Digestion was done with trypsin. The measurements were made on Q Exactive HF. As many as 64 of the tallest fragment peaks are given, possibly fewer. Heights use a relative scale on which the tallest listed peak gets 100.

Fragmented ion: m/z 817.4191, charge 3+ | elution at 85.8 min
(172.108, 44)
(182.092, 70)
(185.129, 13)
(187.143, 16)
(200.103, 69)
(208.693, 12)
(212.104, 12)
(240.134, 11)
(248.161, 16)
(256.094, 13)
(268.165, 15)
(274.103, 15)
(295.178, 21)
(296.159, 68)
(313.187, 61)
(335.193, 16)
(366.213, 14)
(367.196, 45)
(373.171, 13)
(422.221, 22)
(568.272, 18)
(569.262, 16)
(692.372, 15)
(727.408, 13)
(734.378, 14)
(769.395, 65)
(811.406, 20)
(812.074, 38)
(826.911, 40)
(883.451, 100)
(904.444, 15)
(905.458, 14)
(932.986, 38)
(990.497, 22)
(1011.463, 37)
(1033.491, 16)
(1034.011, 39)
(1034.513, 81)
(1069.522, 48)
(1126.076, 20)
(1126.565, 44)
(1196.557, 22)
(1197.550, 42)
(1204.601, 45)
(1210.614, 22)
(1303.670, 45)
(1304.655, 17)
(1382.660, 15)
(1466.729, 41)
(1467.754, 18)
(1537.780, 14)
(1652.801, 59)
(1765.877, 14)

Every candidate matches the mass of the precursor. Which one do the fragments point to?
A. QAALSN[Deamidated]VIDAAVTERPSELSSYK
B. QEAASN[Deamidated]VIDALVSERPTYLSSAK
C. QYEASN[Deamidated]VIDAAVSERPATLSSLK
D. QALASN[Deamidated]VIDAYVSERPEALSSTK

D: QALASN[Deamidated]VIDAYVSERPEALSSTK.

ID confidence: 99%
Ion assignments: 172.108 = a2, 182.092 = b2-18, 185.129 = AL internal, 200.103 = b2, 248.161 = y2, 256.094 = ASN[Deamidated]-18 internal, 274.103 = ASN[Deamidated] internal, 295.178 = b3-18, 296.159 = b3-17, 313.187 = b3, 335.193 = y3, 366.213 = b4-18, 367.196 = b4-17, 373.171 = ASN[Deamidated]V internal, 422.221 = y4, 568.272 = b6-18, 569.262 = b6-17, 769.395 = y14^2, 811.406 = prec-18^3, 826.911 = y15^2, 883.451 = y16^2, 932.986 = y17^2, 990.497 = y18^2, 1034.011 = y19^2, 1034.513 = y19^2 M+1, 1069.522 = y20^2, 1126.076 = y21^2, 1204.601 = y11, 1303.670 = y12, 1466.729 = y13, 1537.780 = y14, 1652.801 = y15, 1765.877 = y16